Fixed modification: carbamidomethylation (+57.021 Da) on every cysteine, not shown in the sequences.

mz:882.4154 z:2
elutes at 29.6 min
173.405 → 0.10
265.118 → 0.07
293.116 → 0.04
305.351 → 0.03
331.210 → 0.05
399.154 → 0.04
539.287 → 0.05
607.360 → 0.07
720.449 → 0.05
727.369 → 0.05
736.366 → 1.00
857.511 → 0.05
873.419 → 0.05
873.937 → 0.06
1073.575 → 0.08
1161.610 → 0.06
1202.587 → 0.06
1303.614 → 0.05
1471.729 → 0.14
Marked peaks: 331.210: y3; 607.360: y5; 720.449: y6; 857.511: y7; 1073.575: y9; 1303.614: y11; 1471.729: y13; 736.366: y13++; 293.116: b2; 727.369: y13-H2O++; 265.118: a2; 873.419: precursor-H2O++; 399.154: int. PADD
Shortlist:
#1 YEPADDSEHLYLGVR, 0.99
Elemental formula: C78H114N20O27
Calculated monoisotopic mass: 1762.8162 Da
Precursor mass error: +0.0 ppm
From protein: Phenylalanine--tRNA ligase beta subunit (pheT, A0A0D8FSR6)
Location: 757-771
Organism: Ferrimicrobium acidiphilum

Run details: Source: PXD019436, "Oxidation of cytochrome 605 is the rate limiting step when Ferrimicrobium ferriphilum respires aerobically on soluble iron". Organism of origin: Ferrimicrobium acidiphilum DSM 19497. Sample details: strain: DSM 19497; material: cells. Digest: trypsin. Instrument: Orbitrap Fusion; fragmentation: HCD.